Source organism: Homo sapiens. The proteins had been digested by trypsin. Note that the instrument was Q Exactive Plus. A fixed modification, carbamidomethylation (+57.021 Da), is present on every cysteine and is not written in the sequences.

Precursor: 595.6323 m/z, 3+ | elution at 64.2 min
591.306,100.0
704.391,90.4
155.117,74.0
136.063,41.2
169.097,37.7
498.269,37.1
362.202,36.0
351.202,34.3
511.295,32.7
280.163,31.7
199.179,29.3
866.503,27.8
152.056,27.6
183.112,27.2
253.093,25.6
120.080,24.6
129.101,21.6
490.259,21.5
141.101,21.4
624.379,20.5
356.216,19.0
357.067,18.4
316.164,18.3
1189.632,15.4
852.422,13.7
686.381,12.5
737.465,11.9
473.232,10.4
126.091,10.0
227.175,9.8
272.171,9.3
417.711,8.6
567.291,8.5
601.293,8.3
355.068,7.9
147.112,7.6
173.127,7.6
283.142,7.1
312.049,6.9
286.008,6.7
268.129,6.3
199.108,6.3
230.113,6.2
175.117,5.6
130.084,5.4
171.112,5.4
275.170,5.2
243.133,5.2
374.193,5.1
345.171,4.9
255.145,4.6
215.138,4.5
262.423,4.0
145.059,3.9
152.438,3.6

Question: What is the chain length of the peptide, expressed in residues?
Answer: Length: 16 residues.

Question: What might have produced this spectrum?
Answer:
1. S(ph)LPAFPTSSLLTQSQK (0.98)

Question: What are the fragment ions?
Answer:
Imm-F: 120.080
y1-H2O: 129.101
y1-NH3: 130.084
PA-CO internal: 141.101
y1: 147.112
PA internal: 169.097
PT-CO internal: 171.112
b2-H3PO4: 183.112
PT internal: 199.108
LL-CO internal: 199.179
LT internal: 215.138
LL internal: 227.175
TQ internal: 230.113
a2: 253.093
y2: 275.170
b3-H3PO4: 280.163
PAF internal: 316.164
y3-NH3: 345.171
b4-H3PO4: 351.202
y3: 362.202
y4-NH3: 473.232
y4: 490.259
b5-H3PO4: 498.269
y5: 591.306
PAFPTS internal: 601.293
y6-H2O: 686.381
y6: 704.391
y11: 1189.632